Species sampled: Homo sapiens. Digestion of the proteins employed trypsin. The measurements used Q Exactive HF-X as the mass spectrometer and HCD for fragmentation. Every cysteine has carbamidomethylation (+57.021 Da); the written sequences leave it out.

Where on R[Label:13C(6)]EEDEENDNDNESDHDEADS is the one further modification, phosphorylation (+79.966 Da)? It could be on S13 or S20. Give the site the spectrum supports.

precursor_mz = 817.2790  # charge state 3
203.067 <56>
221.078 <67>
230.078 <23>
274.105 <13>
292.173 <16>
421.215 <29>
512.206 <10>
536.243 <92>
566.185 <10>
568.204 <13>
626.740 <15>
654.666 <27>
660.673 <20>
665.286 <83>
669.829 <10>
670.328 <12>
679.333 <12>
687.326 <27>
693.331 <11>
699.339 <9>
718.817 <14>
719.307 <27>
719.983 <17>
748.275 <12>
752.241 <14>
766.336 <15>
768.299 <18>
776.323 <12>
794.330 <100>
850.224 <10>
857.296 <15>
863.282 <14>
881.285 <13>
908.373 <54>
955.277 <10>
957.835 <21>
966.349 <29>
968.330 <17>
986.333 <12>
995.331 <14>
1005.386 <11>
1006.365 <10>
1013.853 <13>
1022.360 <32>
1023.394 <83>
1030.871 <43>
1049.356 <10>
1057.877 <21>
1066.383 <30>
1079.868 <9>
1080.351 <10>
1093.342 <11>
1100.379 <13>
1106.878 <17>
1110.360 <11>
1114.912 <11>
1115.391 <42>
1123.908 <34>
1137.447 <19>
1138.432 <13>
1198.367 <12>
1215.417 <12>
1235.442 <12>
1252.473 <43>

The fragment evidence, y2 at 221.078, b15^2 at 957.835 and b18^2 at 1115.391, agrees with S13 but not with S20. The residue carrying it is S13: R[Label:13C(6)]EEDEENDNDNES[Phospho]DHDEADS.

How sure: very high
Marked peaks: 221.078: y2 +DS; 955.277: y8; 1198.367: y10 +NE; 292.173: b2 +R[Label:13C(6)]E; 421.215: b3 +E; 536.243: b4 +D; 665.286: b5 +E; 794.330: b6 +E; 908.373: b7 +N; 1023.394: b8 +D; 512.206: b8^2; 1137.447: b9 +N; 1252.473: b10 +D; 626.740: b10^2; 748.275: b12^2 +NE; 957.835: b15^2 +S[Phospho]DH; 1079.868: b17^2 +DE; 1115.391: b18^2 +A; 203.067: y2-H2O; 274.105: y3-H2O; 857.296: y8-H3PO4; 986.333: y9-H3PO4; 1100.379: y10-H3PO4; 1215.417: y11-H3PO4; 776.323: b6-H2O; 1005.386: b8-H2O; 1006.365: b8-NH3; 1235.442: b10-NH3; 966.349: b16-H3PO4^2; 1030.871: b17-H3PO4^2; 1066.383: b18-H3PO4^2; 1106.878: b18-NH3^2; 1123.908: b19-H3PO4^2; 766.336: a6; 230.078: int ND